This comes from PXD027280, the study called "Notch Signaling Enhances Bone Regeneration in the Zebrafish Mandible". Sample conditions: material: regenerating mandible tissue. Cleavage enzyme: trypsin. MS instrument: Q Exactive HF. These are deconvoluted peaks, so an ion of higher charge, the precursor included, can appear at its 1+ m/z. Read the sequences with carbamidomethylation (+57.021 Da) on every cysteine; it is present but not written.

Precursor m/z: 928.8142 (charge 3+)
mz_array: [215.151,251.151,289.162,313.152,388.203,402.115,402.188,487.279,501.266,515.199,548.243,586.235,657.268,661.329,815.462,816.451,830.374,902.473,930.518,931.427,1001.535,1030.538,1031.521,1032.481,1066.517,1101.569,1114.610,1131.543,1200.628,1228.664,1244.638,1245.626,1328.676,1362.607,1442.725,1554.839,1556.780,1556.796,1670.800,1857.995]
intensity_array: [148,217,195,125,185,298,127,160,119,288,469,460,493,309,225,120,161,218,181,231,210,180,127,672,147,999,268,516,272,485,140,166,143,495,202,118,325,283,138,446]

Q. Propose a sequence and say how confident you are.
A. LHHVSGLAWLNPNTLVTTSHDACIK - 0.99

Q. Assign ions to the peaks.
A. {"b2": 251.151, "internal PNT": 313.152, "b3": 388.203, "b4": 487.279, "b9++": 501.266, "b8": 815.462, "y7": 830.374, "y8": 931.427, "b9": 1001.535, "y9": 1032.481, "b10": 1114.610, "y10": 1131.543, "b11": 1228.664, "y11": 1244.638, "y12-NH3": 1328.676, "y14": 1556.780, "y15": 1670.800}